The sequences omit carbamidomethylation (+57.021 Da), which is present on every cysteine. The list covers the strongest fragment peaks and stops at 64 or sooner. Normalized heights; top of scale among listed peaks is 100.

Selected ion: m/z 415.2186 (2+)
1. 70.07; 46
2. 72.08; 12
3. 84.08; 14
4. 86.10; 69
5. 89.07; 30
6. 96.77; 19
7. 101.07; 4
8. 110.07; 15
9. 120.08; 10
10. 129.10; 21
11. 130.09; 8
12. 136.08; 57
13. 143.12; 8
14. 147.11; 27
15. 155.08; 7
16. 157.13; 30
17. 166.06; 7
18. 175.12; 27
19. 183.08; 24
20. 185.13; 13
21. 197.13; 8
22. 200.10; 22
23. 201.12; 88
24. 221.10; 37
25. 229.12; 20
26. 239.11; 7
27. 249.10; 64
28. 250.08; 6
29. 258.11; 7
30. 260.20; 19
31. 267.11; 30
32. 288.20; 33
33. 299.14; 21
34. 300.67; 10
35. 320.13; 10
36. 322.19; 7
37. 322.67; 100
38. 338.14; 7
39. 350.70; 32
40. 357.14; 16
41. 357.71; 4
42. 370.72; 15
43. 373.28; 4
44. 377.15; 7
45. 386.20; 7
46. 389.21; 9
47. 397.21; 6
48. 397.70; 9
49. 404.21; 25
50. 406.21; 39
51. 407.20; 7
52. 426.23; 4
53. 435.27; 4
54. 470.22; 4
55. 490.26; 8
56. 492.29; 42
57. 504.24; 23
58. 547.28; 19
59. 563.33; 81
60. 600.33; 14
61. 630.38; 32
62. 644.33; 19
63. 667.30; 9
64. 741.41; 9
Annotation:
imm(L/I): 86.10
imm(H): 110.07
imm(F): 120.08
y1: 175.12
a2: 239.11
b2-H2O: 249.10
b2: 267.11
b3-H2O: 320.13
y2: 322.19
b3: 338.14
y6(2+): 350.70
b4-H2O: 377.15
prec-H2O(2+): 406.21
y3: 435.27
y4: 492.29
y5: 563.33
Assignment: EHAGLFR 0.99
Elemental formula: C37H56N12O10; Monoisotopic mass: 828.4242 Da; Bond coverage: 6 of 6; Precursor neutral mass: 828.423 Da; Stretches of unproven order: none

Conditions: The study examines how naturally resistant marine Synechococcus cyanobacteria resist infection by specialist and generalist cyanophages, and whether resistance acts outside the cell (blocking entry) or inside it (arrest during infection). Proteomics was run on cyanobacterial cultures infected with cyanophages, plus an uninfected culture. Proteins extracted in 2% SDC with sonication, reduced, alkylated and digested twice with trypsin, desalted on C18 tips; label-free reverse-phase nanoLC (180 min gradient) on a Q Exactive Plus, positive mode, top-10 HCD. Recorded for this sample: organism: Synechococcus; treatment: cyanophage infection. Digested with trypsin. The peptide ions were fragmented by HCD.